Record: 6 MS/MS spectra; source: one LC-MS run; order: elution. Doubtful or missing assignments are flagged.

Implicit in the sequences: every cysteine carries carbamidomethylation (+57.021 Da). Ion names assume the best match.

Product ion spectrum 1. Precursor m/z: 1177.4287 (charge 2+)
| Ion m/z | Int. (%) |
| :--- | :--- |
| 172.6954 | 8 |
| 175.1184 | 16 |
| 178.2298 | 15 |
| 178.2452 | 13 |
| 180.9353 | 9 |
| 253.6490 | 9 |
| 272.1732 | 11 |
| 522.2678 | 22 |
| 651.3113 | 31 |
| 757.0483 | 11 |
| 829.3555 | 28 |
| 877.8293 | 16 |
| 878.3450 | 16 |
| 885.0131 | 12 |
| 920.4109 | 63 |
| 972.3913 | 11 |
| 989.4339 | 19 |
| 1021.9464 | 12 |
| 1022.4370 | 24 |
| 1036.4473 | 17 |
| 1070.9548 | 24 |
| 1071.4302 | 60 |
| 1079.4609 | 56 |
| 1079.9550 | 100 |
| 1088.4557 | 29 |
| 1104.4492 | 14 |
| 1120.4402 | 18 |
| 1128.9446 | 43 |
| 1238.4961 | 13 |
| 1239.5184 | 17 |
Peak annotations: [(175.1184, "y1"), (272.1732, "y2"), (522.2678, "y4"), (651.3113, "y5"), (920.4109, "y8"), (989.4339, "y9-H3PO4"), (877.8293, "y15-H3PO4(2+)")]
Call: DVGTEPRS[+79.9663]DDDS[+79.9663]PGDESYPR - 70%; DVGT[+79.9663]EPRSDDDS[+79.9663]PGDESYPR - 15%
Localization is not certain.

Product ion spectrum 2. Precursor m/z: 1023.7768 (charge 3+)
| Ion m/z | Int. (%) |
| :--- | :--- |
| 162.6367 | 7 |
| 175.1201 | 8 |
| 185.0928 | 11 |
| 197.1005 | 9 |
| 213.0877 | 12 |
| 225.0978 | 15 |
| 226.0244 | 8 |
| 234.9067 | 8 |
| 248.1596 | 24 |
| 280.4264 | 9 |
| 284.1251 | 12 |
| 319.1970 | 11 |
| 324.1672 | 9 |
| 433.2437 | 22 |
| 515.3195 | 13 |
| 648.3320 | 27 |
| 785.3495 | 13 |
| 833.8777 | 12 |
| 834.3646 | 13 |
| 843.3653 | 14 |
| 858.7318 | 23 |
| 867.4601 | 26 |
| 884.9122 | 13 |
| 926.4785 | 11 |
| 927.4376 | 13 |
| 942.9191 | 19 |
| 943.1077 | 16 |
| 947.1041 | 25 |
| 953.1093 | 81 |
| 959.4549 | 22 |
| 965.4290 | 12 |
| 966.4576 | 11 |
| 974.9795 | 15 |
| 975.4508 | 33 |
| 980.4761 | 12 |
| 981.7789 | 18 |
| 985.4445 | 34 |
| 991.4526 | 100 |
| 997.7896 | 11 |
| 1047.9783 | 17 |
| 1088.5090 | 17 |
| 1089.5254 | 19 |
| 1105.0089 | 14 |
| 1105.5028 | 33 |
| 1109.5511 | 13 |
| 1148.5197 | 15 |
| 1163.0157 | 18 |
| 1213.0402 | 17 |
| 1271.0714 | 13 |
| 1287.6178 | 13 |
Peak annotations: [(248.1596, "y2"), (433.2437, "y4"), (648.3320, "y6"), (991.4526, "y9"), (1088.5090, "y10"), (1287.6178, "y13"), (213.0877, "b2"), (284.1251, "b3"), (785.3495, "b15-H3PO4(2+)"), (1105.0089, "b22-H3PO4(2+)"), (185.0928, "a2"), (1105.5028, "b22-H3PO4(2+) M+1")]
Call: DPADAS[+79.9663]GTRWASSREDAGAPVEDSQGQTK - 45%; DPADASGTRWAS[+79.9663]SREDAGAPVEDSQGQTK - 20%; DPADASGTRWASS[+79.9663]REDAGAPVEDSQGQTK - 15%; DPADASGT[+79.9663]RWASSREDAGAPVEDSQGQTK - 10%
Localization is not certain.

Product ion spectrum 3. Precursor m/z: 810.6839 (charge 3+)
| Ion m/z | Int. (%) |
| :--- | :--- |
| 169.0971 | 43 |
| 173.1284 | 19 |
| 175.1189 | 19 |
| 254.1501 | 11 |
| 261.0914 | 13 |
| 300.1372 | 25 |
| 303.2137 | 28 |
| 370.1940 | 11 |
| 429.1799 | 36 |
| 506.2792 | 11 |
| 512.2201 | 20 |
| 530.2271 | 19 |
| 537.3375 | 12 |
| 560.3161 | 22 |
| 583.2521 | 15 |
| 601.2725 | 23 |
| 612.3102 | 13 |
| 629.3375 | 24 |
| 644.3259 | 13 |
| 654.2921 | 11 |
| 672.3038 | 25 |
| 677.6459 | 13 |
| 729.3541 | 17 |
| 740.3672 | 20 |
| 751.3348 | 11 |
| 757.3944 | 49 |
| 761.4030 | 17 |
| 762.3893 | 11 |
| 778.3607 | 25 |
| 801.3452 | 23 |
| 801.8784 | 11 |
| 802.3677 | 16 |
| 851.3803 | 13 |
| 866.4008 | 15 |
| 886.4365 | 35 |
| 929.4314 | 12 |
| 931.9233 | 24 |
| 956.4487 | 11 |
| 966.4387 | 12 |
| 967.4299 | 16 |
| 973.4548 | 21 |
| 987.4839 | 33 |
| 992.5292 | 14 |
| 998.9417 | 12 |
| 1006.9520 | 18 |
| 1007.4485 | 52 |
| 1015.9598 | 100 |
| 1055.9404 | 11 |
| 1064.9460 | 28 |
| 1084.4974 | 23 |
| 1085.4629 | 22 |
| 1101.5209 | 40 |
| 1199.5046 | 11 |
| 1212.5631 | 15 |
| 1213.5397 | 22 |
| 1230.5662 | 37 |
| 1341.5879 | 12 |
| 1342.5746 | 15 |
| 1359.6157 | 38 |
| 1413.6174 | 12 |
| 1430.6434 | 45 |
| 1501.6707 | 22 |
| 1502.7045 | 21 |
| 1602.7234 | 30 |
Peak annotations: [(303.2137, "y2"), (560.3161, "y4"), (1085.4629, "y8"), (1199.5046, "y9"), (1064.9460, "y18(2+)"), (973.4548, "b9"), (629.3375, "y5-H3PO4"), (757.3944, "y6-H3PO4"), (886.4365, "y7-H3PO4"), (987.4839, "y8-H3PO4"), (1101.5209, "y9-H3PO4"), (1230.5662, "y10-H3PO4"), (1359.6157, "y11-H3PO4"), (1430.6434, "y12-H3PO4"), (1602.7234, "y14-H3PO4"), (801.8784, "y14-H3PO4(2+)"), (866.4008, "y15-H3PO4(2+)"), (967.4299, "y17-H3PO4(2+)"), (1015.9598, "y18-H3PO4(2+)"), (1055.9404, "y18-H2O(2+)"), (169.0971, "internal PA"), (261.0914, "internal ME"), (300.1372, "internal PAM"), (429.1799, "internal PAME"), (530.2271, "internal PAMET")]
Call: [+42.0106]-MKPAMETAAEENTEQS[+79.9663]QERK - 99%
Modifications: acetylation on the N-terminus and phosphorylation on S16
Theoretical neutral mass: 2429.0240 Da
Error: +2.4 ppm

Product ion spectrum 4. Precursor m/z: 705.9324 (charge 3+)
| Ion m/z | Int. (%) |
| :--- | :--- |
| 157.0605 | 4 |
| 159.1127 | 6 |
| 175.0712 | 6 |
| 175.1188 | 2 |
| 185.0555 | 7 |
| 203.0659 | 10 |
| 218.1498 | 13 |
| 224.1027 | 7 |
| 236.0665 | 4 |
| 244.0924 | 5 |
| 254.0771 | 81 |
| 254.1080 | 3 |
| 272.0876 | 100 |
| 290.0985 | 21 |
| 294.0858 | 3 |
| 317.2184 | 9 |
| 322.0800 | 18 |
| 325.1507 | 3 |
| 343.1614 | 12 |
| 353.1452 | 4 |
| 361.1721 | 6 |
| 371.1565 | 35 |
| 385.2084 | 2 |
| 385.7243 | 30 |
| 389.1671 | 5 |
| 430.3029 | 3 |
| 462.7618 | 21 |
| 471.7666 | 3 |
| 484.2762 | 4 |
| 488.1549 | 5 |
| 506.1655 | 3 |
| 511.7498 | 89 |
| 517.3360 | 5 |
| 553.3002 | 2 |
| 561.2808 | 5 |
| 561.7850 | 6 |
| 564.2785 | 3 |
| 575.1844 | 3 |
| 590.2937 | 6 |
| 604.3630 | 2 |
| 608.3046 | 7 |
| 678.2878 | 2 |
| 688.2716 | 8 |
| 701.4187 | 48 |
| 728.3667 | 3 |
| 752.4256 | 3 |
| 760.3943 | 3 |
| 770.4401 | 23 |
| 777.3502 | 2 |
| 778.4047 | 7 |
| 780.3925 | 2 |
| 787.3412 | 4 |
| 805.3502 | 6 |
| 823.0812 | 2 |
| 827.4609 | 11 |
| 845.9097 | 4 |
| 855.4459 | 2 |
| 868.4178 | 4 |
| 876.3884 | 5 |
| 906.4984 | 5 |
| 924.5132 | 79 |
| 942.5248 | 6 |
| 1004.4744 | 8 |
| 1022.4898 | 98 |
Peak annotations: [(175.1188, "y1")]
Call: GLVAAYS[+79.9663]GESDS[+79.9663]EEEQER - 30%; GLVAAYSGES[+79.9663]DS[+79.9663]EEEQER - 15%; GLVAAYS[+79.9663]GES[+79.9663]DSEEEQER - 10%
Localization is not certain.

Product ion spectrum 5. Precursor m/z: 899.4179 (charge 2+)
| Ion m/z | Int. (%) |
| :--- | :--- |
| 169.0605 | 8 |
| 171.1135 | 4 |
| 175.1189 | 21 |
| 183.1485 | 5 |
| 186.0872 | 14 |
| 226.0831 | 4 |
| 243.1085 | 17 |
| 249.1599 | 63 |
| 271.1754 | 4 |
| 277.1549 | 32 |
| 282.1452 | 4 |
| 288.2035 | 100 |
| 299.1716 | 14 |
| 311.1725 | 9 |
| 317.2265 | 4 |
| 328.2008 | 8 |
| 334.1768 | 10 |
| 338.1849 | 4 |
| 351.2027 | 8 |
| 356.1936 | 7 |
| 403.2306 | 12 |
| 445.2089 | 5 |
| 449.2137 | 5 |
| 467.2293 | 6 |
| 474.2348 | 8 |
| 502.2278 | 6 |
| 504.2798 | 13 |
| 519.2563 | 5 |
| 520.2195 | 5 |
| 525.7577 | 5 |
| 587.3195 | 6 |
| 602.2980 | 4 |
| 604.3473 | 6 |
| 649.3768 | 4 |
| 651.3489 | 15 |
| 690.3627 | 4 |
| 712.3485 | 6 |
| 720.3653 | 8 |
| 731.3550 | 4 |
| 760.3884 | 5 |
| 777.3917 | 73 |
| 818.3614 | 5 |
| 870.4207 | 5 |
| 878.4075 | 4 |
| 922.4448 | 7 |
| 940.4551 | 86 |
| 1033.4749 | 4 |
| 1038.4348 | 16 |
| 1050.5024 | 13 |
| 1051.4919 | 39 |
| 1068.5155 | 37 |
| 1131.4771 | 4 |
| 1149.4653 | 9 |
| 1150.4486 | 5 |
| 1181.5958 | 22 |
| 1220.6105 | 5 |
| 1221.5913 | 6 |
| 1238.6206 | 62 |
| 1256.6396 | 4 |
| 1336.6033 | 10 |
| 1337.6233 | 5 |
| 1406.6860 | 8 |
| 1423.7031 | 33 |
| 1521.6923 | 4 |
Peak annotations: [(175.1189, "y1"), (288.2035, "y2"), (403.2306, "y3"), (504.2798, "y4"), (651.3489, "y5"), (1038.4348, "y8"), (1336.6033, "y11"), (1521.6923, "y13"), (277.1549, "b2"), (334.1768, "b3"), (519.2563, "b5"), (760.3884, "b7"), (271.1754, "y2-NH3"), (720.3653, "y6-H3PO4"), (777.3917, "y7-H3PO4"), (940.4551, "y8-H3PO4"), (1068.5155, "y9-H3PO4"), (1149.4653, "y9-NH3"), (1181.5958, "y10-H3PO4"), (1238.6206, "y11-H3PO4"), (1423.7031, "y13-H3PO4"), (712.3485, "y13-H3PO4(2+)"), (445.2089, "b4-NH3"), (502.2278, "b5-NH3"), (249.1599, "a2"), (171.1135, "internal LG"), (186.0872, "internal GQ"), (243.1085, "internal GQG"), (299.1716, "internal LGQ"), (356.1936, "internal LGQG")]
Call: YLGQGLQYGS[+79.9663]FTDLR - 99%
Modifications: phosphorylation on S10
Theoretical neutral mass: 1796.8135 Da
Error: +4.3 ppm

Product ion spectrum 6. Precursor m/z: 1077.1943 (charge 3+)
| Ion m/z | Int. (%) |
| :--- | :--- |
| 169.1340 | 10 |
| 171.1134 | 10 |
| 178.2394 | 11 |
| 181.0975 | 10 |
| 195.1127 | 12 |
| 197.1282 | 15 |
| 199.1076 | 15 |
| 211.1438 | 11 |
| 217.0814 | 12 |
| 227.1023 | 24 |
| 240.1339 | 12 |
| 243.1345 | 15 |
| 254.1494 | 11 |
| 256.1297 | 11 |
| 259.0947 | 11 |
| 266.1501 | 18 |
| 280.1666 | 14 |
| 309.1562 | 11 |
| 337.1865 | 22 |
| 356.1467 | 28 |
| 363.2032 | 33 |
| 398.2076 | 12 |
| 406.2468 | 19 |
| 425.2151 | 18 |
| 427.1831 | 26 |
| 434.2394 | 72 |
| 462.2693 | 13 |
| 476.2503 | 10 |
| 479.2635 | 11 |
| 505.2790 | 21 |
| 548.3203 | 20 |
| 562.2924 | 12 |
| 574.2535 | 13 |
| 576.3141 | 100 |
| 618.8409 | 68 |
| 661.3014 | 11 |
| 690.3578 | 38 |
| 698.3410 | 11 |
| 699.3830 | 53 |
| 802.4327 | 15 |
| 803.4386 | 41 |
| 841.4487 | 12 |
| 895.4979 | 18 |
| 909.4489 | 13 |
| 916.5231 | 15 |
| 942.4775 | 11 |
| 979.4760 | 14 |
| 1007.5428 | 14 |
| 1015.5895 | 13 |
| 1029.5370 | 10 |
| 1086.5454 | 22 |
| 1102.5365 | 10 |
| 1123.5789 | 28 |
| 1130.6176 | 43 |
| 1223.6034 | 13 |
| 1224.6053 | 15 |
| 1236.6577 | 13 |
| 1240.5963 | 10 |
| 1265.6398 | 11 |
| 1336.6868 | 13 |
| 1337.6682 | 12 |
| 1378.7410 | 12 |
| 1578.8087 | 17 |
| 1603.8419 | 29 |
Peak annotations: [(698.3410, "y5"), (1086.5454, "y8"), (1223.6034, "y9"), (1336.6868, "y10"), (1603.8419, "y13"), (802.4327, "y13(2+)"), (1007.5428, "y17(2+)"), (1224.6053, "y9 M+1")]
Call: GGGGGGS[+79.9663]PGPTAGPEPLSLPGILHFIQHEWAR - 45%; GGGGGGSPGPTAGPEPLS[+79.9663]LPGILHFIQHEWAR - 10%
Localization is not certain.

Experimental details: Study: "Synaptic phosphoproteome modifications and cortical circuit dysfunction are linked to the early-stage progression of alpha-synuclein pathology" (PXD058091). Sample from Mus musculus. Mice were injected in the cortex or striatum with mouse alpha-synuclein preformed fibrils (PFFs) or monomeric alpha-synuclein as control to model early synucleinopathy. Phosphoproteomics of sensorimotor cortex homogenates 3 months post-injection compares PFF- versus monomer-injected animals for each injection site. Sample details: strain: C57; material: sensorimotor cortex homogenate; treatment: alpha-synuclein preformed fibrils; time: 3 months post-injection; extract: phosphopeptide enrichment (PolyMAC). The enzyme used for digestion was trypsin. Instrument = Orbitrap Fusion Lumos; fragmentation = HCD.